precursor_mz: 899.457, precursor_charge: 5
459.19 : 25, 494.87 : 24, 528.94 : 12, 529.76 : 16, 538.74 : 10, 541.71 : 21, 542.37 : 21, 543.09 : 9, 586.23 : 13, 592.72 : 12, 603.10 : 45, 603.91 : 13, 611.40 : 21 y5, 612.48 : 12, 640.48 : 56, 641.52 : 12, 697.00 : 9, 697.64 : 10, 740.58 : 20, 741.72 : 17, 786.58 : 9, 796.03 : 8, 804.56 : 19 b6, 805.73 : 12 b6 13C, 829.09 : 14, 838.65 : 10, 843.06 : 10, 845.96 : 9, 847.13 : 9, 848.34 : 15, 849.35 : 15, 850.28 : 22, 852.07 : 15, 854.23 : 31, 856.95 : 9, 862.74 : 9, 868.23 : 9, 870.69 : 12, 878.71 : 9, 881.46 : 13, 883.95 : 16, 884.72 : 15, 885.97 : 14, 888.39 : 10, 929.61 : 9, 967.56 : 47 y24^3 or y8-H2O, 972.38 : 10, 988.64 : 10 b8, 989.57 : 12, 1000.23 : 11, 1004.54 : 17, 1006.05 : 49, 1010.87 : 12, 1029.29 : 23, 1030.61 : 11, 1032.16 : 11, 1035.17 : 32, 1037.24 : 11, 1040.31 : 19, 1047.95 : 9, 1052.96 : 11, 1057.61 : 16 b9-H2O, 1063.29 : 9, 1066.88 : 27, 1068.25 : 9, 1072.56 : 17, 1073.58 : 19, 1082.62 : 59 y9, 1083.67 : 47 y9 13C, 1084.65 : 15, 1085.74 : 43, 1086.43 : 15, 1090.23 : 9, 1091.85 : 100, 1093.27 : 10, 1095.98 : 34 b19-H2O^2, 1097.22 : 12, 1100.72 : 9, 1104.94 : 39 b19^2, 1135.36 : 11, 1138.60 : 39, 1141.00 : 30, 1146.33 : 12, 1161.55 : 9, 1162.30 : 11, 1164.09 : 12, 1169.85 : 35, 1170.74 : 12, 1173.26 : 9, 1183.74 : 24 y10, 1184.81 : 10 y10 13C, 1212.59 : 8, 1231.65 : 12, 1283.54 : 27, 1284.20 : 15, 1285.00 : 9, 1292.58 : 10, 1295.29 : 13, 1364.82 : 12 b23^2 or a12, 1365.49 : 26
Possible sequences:
- [TMT6plex]-ESASSILASFGLSNEDLEELSRYPDEQLTPENMPLILR, 90%
PTMs: a TMT 6/10/11-plex tag on the N-terminus
Calculated mass: 4492.2522 Da
Explained intensity: 19%
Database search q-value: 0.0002
Protein match: Zinc finger protein 638 (ZNF638, Q14966)
Neutral mass: 4492.249 Da
Stretches of unproven order: E1-I6, L7-A8, S9-E19, L20-L28, P30-M33, P34-R38

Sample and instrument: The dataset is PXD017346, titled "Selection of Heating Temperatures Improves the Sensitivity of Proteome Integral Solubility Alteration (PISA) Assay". Species of origin: Homo sapiens. The study evaluates how the choice of heating temperatures affects the sensitivity of the proteome integral solubility alteration (PISA) thermal shift assay. Human cell line lysate was treated with a ligand (here 10 mM NAD) or control, heated at selected temperatures (52 and 54 °C), and the soluble fractions were compared by TMT-based quantitative proteomics. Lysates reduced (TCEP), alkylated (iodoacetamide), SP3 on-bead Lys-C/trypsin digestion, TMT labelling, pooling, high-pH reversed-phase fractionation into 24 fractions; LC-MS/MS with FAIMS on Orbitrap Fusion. The digest was prepared with trypsin. Setup: Orbitrap Fusion, CID. Fragment masses are of low resolution, good to about 0.5 m/z.